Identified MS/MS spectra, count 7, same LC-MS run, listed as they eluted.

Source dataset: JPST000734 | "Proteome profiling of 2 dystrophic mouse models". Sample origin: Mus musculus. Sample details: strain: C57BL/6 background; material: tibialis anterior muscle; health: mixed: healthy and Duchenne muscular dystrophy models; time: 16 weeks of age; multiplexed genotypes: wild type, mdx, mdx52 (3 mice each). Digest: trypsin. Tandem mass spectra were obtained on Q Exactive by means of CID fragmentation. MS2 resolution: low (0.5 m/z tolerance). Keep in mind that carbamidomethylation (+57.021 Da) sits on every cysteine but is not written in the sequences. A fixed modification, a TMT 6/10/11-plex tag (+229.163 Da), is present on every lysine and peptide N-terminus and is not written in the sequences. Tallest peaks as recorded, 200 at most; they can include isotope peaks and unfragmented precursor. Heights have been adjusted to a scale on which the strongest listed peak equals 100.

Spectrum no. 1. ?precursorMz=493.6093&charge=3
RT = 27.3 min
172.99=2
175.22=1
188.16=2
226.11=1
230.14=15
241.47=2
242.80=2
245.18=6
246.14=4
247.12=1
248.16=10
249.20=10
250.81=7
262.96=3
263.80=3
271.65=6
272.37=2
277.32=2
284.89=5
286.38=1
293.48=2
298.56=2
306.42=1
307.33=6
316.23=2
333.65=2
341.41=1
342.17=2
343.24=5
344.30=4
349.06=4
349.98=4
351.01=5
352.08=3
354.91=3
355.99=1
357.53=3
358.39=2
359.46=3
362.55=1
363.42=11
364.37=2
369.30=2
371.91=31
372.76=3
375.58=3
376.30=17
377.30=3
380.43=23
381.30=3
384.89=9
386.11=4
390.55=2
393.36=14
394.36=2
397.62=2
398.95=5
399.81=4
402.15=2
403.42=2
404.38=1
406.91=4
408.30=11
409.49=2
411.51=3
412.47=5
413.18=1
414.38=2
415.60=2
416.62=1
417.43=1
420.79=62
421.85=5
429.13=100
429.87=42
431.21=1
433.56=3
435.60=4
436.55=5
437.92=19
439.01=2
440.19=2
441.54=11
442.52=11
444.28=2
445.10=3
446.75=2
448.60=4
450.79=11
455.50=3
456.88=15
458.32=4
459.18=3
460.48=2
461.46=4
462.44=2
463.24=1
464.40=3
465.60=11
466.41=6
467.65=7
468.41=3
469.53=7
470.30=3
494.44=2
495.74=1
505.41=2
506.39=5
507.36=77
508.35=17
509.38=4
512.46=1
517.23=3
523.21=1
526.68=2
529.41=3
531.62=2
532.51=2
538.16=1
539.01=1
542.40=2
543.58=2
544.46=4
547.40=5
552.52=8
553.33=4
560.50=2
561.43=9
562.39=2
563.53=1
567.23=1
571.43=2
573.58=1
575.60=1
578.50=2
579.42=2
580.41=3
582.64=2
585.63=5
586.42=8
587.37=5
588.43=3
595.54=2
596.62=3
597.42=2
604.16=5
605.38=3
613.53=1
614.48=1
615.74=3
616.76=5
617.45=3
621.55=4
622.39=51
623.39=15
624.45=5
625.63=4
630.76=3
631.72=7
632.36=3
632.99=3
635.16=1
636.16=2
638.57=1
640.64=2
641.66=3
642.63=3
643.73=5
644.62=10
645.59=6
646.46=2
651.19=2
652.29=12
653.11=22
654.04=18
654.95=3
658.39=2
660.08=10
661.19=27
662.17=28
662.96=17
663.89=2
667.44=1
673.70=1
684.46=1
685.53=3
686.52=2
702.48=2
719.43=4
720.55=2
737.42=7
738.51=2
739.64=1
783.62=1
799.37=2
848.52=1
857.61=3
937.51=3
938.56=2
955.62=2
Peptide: RRAEDDMK, 99%
Modifications: only the fixed ones | Formula: C55[13C]8H109N17[15N]2O19S | Intensity explained: 27% | Source protein: Troponin T, fast skeletal muscle (Tnnt3, Q9QZ47) | Order not shown by the fragments: R1-R2, A3-E4
Marked peaks: 371.91: b4^2, 376.30: y1, 377.30: y1+i, 429.13: b5^2, 507.36: y2, 508.35: y2+i, 542.40: b2, 552.52: b7^2, 622.39: y3, 623.39: y3+i, 737.42: y4, 738.51: y4+i, 857.61: b5, 937.51: y6

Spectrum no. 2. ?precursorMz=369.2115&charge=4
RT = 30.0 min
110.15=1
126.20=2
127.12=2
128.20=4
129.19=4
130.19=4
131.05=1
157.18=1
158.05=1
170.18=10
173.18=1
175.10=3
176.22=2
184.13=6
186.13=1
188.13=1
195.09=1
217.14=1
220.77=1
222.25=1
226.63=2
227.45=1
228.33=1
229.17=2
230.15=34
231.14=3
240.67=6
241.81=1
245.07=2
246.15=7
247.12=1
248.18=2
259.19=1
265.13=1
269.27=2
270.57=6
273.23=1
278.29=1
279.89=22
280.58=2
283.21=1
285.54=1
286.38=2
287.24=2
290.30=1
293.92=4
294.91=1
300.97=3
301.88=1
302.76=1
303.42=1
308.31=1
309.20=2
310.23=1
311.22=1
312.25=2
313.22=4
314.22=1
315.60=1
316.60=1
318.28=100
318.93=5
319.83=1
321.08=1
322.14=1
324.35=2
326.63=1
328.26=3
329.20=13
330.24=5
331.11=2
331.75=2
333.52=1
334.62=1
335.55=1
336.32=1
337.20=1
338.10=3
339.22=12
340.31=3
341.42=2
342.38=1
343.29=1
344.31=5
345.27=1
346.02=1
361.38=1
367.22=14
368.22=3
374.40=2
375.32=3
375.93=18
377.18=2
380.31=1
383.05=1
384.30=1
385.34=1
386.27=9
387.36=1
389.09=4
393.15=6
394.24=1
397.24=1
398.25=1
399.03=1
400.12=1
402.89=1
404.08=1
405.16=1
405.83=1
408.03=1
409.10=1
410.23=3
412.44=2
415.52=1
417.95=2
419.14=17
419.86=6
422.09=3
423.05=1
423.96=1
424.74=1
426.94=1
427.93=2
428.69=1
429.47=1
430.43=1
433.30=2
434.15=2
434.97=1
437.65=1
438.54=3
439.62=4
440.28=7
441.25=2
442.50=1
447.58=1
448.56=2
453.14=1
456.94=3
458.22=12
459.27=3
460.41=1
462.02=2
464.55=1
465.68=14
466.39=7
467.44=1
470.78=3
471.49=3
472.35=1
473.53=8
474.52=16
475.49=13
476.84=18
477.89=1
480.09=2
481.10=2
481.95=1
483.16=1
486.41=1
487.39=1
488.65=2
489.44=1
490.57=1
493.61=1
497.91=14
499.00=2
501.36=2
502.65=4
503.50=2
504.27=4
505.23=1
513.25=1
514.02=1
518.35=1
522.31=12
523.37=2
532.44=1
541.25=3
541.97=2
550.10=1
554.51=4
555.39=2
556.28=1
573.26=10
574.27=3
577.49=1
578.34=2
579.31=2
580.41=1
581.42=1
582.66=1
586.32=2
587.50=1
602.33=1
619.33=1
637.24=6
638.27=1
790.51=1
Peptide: HLKDEM[Oxidation]AR, 99%
Modifications: oxidation on M6 | Formula: C57[13C]8H110N16[15N]2O18S | Intensity explained: 28% | Source protein: Desmin (Des, P31001) | Order not shown by the fragments: H1-L2
Marked peaks: 175.10: y1, 246.15: y2, 318.28: b4^3, 339.22: a1, 393.15: y3, 394.24: y3+i, 419.14: b3^2, 476.84: b4^2, 497.91: y6^2, 522.31: y4, 523.37: y4+i, 637.24: y5, 638.27: y5+i

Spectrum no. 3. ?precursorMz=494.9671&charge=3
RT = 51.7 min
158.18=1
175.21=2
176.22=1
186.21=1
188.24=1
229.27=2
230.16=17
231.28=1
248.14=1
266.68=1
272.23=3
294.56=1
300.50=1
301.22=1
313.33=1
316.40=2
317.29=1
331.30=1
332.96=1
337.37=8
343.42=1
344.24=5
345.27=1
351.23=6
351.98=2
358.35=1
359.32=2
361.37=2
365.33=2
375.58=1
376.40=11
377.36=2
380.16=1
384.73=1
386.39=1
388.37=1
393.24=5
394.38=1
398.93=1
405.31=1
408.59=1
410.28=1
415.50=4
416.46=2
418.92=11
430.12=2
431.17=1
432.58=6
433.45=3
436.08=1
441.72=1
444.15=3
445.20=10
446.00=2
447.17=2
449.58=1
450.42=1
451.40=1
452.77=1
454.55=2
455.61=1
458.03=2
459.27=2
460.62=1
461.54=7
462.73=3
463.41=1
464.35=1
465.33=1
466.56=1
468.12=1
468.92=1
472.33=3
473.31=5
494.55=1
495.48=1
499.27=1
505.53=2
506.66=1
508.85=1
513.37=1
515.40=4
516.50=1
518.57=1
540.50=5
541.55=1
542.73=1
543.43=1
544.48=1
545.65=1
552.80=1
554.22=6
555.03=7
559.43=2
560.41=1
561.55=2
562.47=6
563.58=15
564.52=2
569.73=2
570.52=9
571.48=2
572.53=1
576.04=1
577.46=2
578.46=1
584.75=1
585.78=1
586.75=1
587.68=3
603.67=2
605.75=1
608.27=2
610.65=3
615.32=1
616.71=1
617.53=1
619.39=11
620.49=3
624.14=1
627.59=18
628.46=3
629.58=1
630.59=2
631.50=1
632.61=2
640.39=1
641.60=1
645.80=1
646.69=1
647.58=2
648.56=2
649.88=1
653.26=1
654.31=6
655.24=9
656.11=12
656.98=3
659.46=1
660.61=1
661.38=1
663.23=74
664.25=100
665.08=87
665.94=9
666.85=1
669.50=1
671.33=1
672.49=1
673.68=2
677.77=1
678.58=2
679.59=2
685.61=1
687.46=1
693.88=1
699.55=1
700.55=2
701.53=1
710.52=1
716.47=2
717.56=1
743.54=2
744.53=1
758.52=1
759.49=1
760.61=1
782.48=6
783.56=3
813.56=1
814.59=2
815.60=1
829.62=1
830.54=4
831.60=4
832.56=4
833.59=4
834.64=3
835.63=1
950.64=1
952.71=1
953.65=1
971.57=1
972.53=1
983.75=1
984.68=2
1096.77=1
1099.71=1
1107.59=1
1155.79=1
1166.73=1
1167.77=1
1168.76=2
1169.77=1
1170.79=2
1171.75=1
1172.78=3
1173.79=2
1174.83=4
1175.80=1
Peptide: NKYGGEK, 90%
Modifications: only the fixed ones | Formula: C58[13C]12H114N13[15N]3O18 | Intensity explained: 9% | Source protein: Myomesin 2 (Myom2, Q14BI5) | Order not shown by the fragments: G5-E6
Marked peaks: 344.24: b1, 376.40: y1, 377.36: y1+i, 461.54: b4^2, 562.47: y3, 570.52: y6^2, 619.39: y4, 620.49: y4+i, 782.48: y5, 783.56: y5+i

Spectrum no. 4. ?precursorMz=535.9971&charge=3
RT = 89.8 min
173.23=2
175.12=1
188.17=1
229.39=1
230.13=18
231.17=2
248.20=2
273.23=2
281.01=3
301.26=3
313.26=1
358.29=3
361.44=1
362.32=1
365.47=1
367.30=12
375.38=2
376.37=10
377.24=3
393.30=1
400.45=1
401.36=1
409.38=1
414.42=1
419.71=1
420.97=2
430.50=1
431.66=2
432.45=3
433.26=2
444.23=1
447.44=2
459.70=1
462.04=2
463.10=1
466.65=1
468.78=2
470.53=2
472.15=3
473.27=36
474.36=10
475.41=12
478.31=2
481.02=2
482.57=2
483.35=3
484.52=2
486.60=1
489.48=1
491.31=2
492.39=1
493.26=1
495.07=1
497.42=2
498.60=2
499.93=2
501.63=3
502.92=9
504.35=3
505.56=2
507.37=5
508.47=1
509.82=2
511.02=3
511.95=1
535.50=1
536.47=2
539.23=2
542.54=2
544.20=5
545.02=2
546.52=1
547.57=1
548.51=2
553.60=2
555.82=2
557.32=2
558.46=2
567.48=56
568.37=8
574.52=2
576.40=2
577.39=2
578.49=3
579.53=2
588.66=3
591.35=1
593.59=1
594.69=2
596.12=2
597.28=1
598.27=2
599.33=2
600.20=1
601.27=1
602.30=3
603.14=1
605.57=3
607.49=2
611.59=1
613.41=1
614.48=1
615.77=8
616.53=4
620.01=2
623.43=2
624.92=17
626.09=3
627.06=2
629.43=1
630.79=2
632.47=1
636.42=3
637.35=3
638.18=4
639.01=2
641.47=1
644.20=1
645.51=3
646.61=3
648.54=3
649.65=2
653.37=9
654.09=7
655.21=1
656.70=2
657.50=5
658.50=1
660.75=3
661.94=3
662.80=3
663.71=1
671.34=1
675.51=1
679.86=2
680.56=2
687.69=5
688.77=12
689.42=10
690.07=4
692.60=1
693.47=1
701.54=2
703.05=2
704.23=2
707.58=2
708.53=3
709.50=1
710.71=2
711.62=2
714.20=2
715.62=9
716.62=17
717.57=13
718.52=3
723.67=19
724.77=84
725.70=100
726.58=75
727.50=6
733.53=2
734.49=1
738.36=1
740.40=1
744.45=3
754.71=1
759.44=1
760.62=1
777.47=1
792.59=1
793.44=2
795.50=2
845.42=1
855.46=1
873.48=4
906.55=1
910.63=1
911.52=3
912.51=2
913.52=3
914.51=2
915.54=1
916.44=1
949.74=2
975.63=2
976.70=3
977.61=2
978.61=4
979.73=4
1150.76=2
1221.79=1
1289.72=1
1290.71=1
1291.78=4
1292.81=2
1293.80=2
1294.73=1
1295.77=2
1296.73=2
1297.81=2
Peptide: AGDALSEKK, 99%
Modifications: only the fixed ones | Formula: C62[13C]12H127N14[15N]3O21 | Intensity explained: 24% | Source protein: Nebulin (Neb, A0A571BF58) | Order not shown by the fragments: none
Marked peaks: 301.26: b1, 367.30: y2^2, 376.37: y1, 377.24: y1+i, 473.27: b3, 474.36: b3+i, 475.41: y4^2, 544.20: b4, 545.02: b4+i, 567.48: y6^2, 624.92: y7^2, 653.37: y8^2, 657.50: b5, 658.50: b5+i, 715.62: y2-H2O, 716.62: y2-NH3, 733.53: y2, 734.49: y2+i, 744.45: b6, 873.48: b7

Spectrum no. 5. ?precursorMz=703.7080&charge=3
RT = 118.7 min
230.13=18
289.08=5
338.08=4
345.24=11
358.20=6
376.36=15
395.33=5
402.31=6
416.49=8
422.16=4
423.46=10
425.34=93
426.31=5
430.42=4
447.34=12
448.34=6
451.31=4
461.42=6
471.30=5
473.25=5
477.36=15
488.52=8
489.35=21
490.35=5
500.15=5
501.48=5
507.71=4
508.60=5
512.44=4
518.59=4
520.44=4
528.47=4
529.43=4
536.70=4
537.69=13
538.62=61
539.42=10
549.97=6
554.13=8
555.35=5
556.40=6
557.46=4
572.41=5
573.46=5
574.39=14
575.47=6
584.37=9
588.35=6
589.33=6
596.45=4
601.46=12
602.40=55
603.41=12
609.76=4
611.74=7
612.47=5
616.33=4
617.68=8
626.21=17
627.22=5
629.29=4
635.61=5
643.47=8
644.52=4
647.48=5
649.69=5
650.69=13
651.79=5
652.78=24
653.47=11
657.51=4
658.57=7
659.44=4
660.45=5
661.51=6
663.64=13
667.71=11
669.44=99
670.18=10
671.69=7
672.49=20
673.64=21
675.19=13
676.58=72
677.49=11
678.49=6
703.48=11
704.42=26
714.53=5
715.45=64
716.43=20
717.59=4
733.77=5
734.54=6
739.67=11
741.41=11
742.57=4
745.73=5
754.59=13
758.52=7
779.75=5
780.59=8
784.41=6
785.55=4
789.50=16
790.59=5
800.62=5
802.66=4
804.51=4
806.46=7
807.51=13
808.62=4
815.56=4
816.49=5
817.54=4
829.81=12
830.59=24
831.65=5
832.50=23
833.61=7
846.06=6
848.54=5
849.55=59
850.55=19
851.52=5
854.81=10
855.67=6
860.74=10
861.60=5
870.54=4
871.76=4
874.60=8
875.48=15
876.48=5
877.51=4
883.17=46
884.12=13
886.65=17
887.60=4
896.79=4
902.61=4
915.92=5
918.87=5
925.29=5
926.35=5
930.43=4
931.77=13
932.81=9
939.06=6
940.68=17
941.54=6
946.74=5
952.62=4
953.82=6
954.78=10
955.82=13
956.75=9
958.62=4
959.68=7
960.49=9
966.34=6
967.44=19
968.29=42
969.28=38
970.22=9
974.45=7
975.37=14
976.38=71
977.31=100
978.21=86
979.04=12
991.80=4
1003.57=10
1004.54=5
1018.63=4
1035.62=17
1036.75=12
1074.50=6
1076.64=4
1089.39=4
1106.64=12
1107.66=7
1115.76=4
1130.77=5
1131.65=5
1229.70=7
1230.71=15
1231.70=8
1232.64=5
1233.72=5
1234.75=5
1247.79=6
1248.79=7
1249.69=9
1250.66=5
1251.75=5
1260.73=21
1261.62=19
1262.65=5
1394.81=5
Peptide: DGSLICQAGEPGKYR, 99%
Modifications: only the fixed ones | Formula: C85[13C]8H151N23[15N]2O28S | Intensity explained: 29% | Source protein: Myomesin 2 (Myom2, Q14BI5) | Order not shown by the fragments: P11-K13
Marked peaks: 345.24: b1, 402.31: b2, 425.34: y5^2, 471.30: b3-H2O, 489.35: b3, 490.35: b3+i, 554.13: y8^2, 574.39: a4, 584.37: b4-H2O, 602.40: b4, 603.41: b4+i, 715.45: b5, 716.43: b5+i, 754.59: y11^2, 832.50: y5-NH3, 833.61: y5-NH3+i, 849.55: y5, 850.55: y5+i, 854.81: y13^2, 875.48: b6, 876.48: b6+i, 883.17: y14^2, 886.65: b13^2, 968.29: b14^2, 1003.57: b7, 1004.54: b7+i, 1035.62: y7, 1036.75: y7+i, 1074.50: b8, 1106.64: y8, 1107.66: y8+i, 1131.65: b9, 1260.73: b10, 1261.62: b10+i, 1394.81: y10

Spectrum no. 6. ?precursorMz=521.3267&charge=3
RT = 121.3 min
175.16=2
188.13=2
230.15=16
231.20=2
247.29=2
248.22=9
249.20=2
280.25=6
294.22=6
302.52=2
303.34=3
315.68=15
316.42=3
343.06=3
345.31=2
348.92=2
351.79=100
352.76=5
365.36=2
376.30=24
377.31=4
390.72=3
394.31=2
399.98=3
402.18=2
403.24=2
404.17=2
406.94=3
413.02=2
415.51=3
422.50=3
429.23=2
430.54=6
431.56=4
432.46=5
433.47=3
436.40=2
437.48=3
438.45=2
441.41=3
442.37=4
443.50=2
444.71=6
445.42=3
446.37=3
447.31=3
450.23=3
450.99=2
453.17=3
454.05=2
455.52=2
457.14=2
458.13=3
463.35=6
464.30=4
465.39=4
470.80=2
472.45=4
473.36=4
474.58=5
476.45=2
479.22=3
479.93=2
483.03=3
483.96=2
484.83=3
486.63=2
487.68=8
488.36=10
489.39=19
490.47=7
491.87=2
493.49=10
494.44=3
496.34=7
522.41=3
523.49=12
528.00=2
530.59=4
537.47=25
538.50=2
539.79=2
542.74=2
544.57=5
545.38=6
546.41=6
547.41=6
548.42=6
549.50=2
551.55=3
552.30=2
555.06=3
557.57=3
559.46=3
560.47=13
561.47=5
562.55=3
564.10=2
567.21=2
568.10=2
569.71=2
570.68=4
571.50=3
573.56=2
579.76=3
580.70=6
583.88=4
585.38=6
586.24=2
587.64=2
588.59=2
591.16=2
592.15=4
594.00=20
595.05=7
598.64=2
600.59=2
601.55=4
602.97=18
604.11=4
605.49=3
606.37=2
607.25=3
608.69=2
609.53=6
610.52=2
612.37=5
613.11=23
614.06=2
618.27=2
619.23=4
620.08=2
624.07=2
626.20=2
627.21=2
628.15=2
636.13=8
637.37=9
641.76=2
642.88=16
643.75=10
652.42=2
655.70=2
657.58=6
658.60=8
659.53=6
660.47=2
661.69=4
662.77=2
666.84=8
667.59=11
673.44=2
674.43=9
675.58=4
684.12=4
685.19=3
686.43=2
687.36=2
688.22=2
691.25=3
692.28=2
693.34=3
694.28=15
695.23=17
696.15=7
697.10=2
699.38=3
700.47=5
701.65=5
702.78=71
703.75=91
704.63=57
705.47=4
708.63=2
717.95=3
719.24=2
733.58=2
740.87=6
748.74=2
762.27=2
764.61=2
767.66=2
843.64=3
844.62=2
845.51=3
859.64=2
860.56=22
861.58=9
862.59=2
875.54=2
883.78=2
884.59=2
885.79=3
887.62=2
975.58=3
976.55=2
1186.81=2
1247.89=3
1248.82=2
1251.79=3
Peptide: KDWNAIK, 99%
Modifications: only the fixed ones | Formula: C64[13C]12H123N14[15N]3O17 | Intensity explained: 22% | Source protein: Nebulin (Neb, A0A571BF58) | Order not shown by the fragments: none
Marked peaks: 351.79: b2^2, 376.30: y1, 377.31: y1+i, 488.36: y6^2, 489.39: y2, 490.47: y2+i, 537.47: b5^2, 559.46: a1, 560.47: y3, 561.47: y3+i, 594.00: b6^2, 674.43: y4, 675.58: y4+i, 860.56: y5 or a3, 975.58: y6, 976.55: y6+i

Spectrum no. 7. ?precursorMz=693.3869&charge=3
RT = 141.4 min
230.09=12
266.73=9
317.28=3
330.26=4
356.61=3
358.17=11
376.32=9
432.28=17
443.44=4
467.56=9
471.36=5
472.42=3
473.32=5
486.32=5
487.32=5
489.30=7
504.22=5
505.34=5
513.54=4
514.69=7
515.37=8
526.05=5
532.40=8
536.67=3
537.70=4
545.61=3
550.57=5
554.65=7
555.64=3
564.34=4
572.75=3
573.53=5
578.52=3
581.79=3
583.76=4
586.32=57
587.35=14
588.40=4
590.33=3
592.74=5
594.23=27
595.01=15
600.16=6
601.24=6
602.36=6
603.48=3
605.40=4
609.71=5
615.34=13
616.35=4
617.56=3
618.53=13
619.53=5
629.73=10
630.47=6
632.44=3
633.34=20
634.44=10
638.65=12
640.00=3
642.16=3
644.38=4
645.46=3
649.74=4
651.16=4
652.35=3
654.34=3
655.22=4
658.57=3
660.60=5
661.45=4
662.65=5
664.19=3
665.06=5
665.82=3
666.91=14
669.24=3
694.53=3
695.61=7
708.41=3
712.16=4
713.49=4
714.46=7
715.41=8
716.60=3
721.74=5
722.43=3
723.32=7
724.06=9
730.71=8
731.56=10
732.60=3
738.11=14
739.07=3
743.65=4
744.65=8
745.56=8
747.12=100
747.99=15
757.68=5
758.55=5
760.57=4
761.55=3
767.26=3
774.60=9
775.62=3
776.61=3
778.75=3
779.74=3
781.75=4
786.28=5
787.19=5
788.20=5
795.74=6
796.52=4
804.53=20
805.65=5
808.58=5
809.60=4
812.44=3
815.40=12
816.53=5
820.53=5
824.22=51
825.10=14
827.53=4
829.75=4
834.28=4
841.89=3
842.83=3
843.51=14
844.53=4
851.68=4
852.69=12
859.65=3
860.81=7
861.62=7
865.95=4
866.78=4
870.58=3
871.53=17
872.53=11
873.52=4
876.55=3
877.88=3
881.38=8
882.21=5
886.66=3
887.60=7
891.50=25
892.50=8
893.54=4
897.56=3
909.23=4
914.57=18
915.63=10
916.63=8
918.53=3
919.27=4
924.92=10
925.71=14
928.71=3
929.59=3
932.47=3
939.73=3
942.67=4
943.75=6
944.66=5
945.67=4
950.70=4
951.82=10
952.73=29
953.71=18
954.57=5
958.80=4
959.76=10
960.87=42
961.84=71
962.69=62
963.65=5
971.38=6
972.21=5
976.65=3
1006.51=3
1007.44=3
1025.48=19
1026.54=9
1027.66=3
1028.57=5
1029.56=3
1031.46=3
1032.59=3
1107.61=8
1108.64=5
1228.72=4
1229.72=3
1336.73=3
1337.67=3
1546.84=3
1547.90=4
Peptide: SDGGSPIQGYIIEKR, 90%
Modifications: only the fixed ones | Formula: C86[13C]8H154N22[15N]2O28 | Intensity explained: 16% | Source protein: Titin (Ttn, A2ASS6) | Order not shown by the fragments: G4-S5, P6-I7, I12-E13
Marked peaks: 266.73: y2^2, 317.28: b1, 432.28: b2, 489.30: b3, 532.40: y2, 615.34: b5-H2O, 616.35: b5-H2O+i, 618.53: y8^2, 633.34: b5, 634.44: b5+i, 774.60: y4, 775.62: y4+i, 824.22: y13^2, 843.51: b7, 844.53: b7+i, 887.60: y5, 952.73: b14^2, 1028.57: b9, 1029.56: b9+i, 1107.61: y7, 1108.64: y7+i, 1546.84: b13, 1547.90: b13+i